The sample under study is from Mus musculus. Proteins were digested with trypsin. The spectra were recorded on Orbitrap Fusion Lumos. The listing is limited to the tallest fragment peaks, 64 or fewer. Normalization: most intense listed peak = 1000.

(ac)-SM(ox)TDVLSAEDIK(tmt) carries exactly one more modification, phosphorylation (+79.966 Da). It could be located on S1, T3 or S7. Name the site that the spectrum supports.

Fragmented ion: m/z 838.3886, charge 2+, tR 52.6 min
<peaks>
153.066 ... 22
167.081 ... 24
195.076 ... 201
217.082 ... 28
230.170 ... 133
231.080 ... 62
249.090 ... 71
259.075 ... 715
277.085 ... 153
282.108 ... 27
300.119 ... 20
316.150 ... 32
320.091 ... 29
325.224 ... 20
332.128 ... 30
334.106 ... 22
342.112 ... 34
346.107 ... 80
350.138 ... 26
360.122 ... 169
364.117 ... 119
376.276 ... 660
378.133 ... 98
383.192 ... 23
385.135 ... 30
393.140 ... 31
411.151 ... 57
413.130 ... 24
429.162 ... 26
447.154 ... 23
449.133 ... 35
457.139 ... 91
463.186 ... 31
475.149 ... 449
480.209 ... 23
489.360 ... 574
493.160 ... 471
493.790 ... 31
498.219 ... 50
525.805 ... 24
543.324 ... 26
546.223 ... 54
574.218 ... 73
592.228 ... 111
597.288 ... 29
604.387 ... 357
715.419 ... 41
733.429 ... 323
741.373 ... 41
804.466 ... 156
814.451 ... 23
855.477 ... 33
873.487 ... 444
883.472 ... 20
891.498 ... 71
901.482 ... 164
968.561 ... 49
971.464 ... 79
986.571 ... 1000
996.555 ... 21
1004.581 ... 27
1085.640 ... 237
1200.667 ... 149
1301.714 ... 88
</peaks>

S7, not T3, is consistent with b3 at 378.133, b4 at 493.160 and b5 at 592.228. S7 fits b2 at 277.085, b4 at 493.160 and b5 at 592.228; the alternative, S1, fails to. The modification resides on S7; written in full, (ac)-SM(ox)TDVLS(ph)AEDIK(tmt).

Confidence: 0.99
Peak labels: 217.082 -> TD internal; 230.170 -> whole tag; 249.090 -> a2; 259.075 -> b2-H2O; 277.085 -> b2; 316.150 -> TDV internal; 346.107 -> M(ox)TD-H2O internal; 350.138 -> a3; 360.122 -> b3-H2O; 364.117 -> M(ox)TD internal; 376.276 -> y1; 378.133 -> b3; 429.162 -> b4-CH4SO; 463.186 -> M(ox)TDV internal; 475.149 -> b4-H2O; 489.360 -> y2; 493.160 -> b4; 493.790 -> y7-H3PO4^2; 543.324 -> y8-H3PO4^2; 574.218 -> b5-H2O; 592.228 -> b5; 604.387 -> y3; 715.419 -> y4-H2O; 733.429 -> y4; 804.466 -> y5; 873.487 -> y6-H3PO4; 971.464 -> y6; 986.571 -> y7-H3PO4; 1085.640 -> y8-H3PO4; 1200.667 -> y9-H3PO4; 1301.714 -> y10-H3PO4